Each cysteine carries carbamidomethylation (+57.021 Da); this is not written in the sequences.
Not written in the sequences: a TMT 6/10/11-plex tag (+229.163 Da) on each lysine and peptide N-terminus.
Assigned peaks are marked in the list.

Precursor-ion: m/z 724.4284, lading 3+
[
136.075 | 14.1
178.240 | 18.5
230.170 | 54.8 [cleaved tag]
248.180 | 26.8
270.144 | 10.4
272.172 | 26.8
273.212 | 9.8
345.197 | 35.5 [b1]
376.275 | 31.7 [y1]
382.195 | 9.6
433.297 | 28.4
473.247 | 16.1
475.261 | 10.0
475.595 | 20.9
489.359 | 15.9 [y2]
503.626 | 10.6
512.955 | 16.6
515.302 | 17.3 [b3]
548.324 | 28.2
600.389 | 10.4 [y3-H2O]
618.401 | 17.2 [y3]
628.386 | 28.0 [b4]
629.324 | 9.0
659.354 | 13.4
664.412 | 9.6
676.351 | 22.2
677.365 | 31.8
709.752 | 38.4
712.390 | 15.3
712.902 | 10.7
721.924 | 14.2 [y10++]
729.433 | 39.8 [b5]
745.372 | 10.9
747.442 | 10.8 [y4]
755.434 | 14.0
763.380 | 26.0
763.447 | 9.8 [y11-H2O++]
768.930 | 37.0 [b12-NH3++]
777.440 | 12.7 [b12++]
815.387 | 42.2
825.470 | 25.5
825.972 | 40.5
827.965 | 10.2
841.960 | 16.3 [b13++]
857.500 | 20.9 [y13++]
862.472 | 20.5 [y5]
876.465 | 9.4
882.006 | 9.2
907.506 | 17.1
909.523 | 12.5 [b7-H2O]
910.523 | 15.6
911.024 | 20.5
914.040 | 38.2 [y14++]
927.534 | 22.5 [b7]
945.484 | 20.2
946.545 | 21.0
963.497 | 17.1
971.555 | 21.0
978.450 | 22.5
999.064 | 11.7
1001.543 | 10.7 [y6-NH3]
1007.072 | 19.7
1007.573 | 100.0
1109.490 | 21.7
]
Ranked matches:
1. DLGITPTIIRDEELK (0.99)
Mods: only the fixed ones | Molecular formula: C91[13C]8H169N21[15N]2O30 | Error: +0.9 ppm | Bond coverage: 11 of 14 | Stretches of unproven order: P6-T7, I8-R10

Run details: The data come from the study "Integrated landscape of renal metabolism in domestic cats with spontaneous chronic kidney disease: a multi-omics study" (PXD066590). The material is from Felis catus. The sample: material: kidney medulla. Proteolysis: trypsin. Spectra from Orbitrap Fusion Lumos.